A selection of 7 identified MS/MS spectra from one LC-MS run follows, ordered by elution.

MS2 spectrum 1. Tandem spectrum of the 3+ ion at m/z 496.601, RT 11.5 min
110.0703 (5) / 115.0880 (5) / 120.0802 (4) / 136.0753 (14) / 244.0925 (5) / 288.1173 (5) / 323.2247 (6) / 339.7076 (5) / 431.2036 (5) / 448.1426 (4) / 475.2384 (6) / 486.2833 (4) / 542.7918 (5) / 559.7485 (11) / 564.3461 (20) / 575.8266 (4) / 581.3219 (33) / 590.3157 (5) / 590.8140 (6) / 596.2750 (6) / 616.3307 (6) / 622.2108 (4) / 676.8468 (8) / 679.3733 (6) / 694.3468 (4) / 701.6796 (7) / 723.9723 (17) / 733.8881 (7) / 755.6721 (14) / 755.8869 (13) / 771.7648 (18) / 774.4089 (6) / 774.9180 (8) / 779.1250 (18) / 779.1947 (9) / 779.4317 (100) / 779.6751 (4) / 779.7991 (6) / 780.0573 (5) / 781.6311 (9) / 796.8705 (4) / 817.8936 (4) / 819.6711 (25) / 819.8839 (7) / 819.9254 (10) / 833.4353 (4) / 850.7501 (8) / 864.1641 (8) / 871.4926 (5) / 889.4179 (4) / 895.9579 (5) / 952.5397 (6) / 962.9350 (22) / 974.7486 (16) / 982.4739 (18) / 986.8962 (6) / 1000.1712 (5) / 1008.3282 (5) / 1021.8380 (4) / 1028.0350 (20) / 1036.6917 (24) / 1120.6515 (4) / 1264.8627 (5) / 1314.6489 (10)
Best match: (+304.21)-EFPMDLYIR
Probability correct: 90%
Monoisotopic mass: 1486.7815 Da
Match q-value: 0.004
Peak labels: 120.0802: F immonium, 136.0753: Y immonium, 564.3461: y(4), 581.3219: b(2), 679.3733: y(5)

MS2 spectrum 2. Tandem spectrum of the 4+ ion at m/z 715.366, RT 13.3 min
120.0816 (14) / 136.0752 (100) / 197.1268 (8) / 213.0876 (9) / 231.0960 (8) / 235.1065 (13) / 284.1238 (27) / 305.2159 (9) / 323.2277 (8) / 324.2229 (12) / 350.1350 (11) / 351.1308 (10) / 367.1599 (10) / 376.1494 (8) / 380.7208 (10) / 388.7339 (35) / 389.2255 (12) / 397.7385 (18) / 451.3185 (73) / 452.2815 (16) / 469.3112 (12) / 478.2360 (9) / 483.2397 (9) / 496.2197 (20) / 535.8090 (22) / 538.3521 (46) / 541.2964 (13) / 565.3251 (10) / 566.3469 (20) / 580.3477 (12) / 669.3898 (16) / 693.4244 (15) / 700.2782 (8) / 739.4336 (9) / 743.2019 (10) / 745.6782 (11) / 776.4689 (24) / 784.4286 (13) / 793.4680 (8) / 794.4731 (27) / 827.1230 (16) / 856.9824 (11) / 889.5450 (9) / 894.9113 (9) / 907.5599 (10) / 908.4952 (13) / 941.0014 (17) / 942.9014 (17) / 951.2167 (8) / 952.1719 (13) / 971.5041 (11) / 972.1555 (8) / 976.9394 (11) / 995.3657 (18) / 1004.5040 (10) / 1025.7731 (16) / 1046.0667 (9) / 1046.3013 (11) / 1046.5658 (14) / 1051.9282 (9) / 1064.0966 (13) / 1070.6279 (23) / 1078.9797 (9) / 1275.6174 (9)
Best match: (+304.21)-FQLTLYPDATEGEAYADMSK(+304.21)
Probability correct: 99%
Monoisotopic mass: 2857.4341 Da
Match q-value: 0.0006
Peak labels: 120.0816: F immonium, 136.0752: Y immonium, 213.0876: int PD, 231.0960: int TE, 235.1065: int AY, 284.1238: int PDA, 305.2159: intact tag, 350.1350: int YAD, 376.1494: int YPD, 451.3185: y(1), 452.2815: b(1), 538.3521: y(2), 580.3477: b(2), 669.3898: y(3), 693.4244: b(3), 776.4689: b(4)-H2O, 784.4286: y(4), 794.4731: b(4), 889.5450: b(5)-H2O, 894.9113: y(14)^2, 907.5599: b(5), 1070.6279: b(6), 1275.6174: y(9)

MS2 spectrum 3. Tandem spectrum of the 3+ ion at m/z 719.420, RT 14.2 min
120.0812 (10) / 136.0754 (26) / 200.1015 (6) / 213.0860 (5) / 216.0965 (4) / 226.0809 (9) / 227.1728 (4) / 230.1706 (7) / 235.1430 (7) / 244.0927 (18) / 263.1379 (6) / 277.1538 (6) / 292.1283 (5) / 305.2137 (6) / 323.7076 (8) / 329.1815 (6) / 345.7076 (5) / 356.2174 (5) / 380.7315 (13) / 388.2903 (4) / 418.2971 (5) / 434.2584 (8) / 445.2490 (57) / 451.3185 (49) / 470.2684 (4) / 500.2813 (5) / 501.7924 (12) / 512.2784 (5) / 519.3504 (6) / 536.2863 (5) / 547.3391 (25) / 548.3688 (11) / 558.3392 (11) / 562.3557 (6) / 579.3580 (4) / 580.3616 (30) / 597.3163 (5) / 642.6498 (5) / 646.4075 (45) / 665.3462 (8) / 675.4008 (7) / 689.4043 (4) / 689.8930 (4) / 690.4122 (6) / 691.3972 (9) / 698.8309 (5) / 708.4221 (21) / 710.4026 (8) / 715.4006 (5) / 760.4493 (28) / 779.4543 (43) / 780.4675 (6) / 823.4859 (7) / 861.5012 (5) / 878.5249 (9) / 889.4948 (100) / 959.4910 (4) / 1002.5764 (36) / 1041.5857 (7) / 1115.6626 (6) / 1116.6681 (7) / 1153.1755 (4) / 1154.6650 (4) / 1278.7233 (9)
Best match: (+304.21)-ELVNEIIYVAQEK(+304.21)
Probability correct: 99%
Monoisotopic mass: 2155.2386 Da
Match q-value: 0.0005
Peak labels: 136.0754: Y immonium, 200.1015: int AQ, 216.0965: int NE-CO, 226.0809: int NE-H2O, 227.1728: int II, 235.1430: int YV-CO, 244.0927: int NE, 263.1379: int YV, 277.1538: int IY, 305.2137: intact tag, 345.7076: y(3)-H2O^2, 356.2174: int EII, 434.2584: b(1), 451.3185: y(1), 519.3504: a(2), 547.3391: b(2), 562.3557: y(2)-H2O, 580.3616: y(2), 646.4075: b(3), 689.8930: y(9)-H2O^2, 690.4122: y(3)-H2O, 691.3972: y(3)-NH3, 708.4221: y(3), 760.4493: b(4), 779.4543: y(4), 861.5012: y(5)-NH3, 878.5249: y(5), 889.4948: b(5), 1002.5764: b(6), 1041.5857: y(6), 1115.6626: b(7), 1116.6681: b(7) M+1, 1154.6650: y(7), 1278.7233: b(8)

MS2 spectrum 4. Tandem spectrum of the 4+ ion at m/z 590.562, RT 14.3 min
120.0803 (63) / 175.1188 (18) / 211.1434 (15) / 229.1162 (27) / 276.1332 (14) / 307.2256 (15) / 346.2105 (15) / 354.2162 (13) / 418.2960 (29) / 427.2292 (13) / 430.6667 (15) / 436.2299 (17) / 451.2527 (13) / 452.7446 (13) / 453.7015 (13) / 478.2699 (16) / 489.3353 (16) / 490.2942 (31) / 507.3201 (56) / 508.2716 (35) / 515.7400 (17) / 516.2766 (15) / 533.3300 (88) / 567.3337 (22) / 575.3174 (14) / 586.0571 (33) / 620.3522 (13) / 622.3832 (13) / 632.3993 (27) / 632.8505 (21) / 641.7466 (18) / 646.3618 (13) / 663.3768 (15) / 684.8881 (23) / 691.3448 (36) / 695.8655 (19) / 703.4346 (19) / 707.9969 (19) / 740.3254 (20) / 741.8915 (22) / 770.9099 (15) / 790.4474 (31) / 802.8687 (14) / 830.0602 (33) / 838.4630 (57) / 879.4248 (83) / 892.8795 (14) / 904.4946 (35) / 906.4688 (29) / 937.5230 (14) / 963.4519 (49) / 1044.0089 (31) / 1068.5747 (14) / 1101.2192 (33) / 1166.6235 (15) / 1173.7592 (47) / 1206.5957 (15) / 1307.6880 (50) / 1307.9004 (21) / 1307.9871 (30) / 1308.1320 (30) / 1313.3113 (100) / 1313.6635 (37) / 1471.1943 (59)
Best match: (+304.21)-LDVATDNFFQNPELYIR
Probability correct: 90%
Monoisotopic mass: 2358.2181 Da
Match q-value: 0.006
Peak labels: 120.0803: F immonium, 175.1188: y(1), 418.2960: b(1), 452.7446: y(7)^2, 508.2716: y(8)-NH3^2, 533.3300: b(2), 586.0571: prec-H2O^4, 632.3993: b(3), 703.4346: b(4), 790.4474: y(6), 904.4946: y(7)

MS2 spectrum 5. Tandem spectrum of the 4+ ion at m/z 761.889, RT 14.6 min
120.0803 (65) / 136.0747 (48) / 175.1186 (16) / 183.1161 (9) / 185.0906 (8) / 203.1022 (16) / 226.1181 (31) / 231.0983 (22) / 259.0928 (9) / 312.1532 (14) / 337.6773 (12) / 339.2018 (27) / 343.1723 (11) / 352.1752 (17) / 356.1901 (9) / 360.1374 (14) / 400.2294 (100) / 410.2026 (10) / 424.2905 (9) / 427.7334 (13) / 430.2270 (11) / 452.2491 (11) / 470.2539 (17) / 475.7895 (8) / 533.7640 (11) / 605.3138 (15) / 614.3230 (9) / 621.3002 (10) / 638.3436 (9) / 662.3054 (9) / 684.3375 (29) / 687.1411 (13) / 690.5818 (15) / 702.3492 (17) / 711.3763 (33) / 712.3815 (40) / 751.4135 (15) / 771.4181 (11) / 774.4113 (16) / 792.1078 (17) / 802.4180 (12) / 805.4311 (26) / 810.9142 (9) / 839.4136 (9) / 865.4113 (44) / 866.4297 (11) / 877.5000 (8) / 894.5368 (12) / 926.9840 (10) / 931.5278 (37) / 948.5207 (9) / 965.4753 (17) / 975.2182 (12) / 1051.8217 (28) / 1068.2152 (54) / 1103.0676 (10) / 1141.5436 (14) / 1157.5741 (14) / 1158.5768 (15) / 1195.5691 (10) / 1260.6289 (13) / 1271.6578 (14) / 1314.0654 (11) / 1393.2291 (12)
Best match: (+304.21)-M(+15.99)YSYVTEELPQLINANFPVDPQR
Probability correct: 90%
Monoisotopic mass: 3043.5286 Da
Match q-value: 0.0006
Peak labels: 120.0803: F immonium, 136.0747: Y immonium, 175.1186: y(1), 312.1532: int PVD, 339.2018: int LPQ, 356.1901: y(6)^2, 360.1374: int TEE, 400.2294: y(3), 452.2491: b(1), 614.3230: y(5), 638.3436: b(3)-CH4SO, 684.3375: b(3)-H2O, 702.3492: b(3), 711.3763: y(6), 865.4113: b(4), 1157.5741: y(10), 1158.5768: y(10) M+1

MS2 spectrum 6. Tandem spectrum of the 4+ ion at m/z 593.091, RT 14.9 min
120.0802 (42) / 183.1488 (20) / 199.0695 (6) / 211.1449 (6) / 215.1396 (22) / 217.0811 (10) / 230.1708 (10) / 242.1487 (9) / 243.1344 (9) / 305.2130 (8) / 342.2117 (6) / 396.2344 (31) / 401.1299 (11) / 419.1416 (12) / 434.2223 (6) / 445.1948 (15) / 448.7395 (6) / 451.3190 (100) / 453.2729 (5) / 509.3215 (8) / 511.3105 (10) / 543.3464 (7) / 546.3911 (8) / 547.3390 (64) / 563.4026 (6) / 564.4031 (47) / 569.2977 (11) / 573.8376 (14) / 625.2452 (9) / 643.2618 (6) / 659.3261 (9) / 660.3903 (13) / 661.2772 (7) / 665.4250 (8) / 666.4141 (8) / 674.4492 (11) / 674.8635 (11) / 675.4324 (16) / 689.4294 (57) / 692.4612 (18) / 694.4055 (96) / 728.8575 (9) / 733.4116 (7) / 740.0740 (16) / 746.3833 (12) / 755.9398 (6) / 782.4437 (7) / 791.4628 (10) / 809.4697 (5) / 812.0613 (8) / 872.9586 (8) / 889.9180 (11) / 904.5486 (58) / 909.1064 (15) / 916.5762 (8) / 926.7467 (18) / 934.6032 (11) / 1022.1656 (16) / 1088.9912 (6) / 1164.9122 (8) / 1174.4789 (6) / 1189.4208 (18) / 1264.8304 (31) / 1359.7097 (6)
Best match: (+304.21)-IEFPILEDSSELQLK(+304.21)
Probability correct: 99%
Monoisotopic mass: 2368.3387 Da
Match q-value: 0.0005
Peak labels: 120.0802: F immonium, 183.1488: int PI-CO, 199.0695: int SE-H2O, 211.1449: int PI, 215.1396: int LE-CO, 217.0811: int SE, 242.1487: int LQ, 243.1344: int LE, 305.2130: intact tag, 419.1416: int EDSS, 445.1948: int LEDS, 451.3190: y(1), 453.2729: int PILE, 511.3105: y(6)^2, 546.3911: y(2)-H2O, 547.3390: b(2), 564.4031: y(2), 666.4141: a(3), 674.4492: y(3)-H2O, 675.4324: y(3)-NH3, 692.4612: y(3), 694.4055: b(3), 733.4116: y(10)^2, 791.4628: b(4), 904.5486: b(5), 916.5762: y(5)-H2O, 934.6032: y(5)

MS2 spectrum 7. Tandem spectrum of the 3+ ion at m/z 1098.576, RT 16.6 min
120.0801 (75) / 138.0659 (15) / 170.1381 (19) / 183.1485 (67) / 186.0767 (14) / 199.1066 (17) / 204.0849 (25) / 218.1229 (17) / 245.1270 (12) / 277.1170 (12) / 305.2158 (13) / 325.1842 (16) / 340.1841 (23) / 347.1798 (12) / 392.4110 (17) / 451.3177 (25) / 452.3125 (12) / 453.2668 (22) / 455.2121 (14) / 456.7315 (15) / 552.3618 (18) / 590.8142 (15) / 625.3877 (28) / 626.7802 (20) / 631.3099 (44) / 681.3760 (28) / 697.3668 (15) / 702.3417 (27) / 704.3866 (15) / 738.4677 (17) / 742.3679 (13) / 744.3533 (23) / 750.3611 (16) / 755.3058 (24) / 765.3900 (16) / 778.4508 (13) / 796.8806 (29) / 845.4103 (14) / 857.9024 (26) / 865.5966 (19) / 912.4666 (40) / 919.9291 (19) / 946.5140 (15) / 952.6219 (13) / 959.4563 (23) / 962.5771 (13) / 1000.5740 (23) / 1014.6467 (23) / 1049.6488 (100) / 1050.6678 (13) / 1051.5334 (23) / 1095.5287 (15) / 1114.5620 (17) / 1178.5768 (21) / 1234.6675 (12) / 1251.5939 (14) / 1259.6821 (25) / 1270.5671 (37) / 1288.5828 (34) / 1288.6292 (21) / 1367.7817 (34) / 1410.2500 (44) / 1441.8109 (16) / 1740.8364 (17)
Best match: (+304.21)-ETETFSDSSPIEIIDEFPTLISSK(+304.21)
Probability correct: 90%
Monoisotopic mass: 3292.7099 Da
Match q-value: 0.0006
Peak labels: 120.0801: F immonium, 305.2158: intact tag, 340.1841: int PIE, 451.3177: y(1), 453.2668: int PIEI, 625.3877: y(3), 681.3760: int PIEIID, 738.4677: y(4), 765.3900: b(4), 912.4666: b(5), 1049.6488: y(7), 1270.5671: b(9)-H2O, 1288.5828: b(9), 1740.8364: b(13)

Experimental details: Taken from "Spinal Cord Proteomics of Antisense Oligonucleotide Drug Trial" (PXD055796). This sample is of Homo sapiens origin. Experimental condition: run type: fraction series; material: spinal cord tissue; extract: high-pH reversed-phase peptide fraction; fraction: 87. Protease used: trypsin. Acquisition: HCD on Orbitrap Astral.